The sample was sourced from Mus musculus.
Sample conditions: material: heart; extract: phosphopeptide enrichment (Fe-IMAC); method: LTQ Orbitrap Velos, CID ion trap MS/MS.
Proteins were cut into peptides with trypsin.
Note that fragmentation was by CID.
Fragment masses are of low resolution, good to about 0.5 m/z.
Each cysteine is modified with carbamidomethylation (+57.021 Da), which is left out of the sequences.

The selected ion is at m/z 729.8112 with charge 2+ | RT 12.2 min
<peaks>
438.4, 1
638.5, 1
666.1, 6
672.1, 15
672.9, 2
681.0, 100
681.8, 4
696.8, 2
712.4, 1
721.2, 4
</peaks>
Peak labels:
mz,ion
681.0,parent-H3PO4^2+
Candidates: {"LVTGDRNNS[Phospho]SCR": "30%", "LVTGDRNNSS[Phospho]CR": "30%"}
Observed mass: 1457.608 Da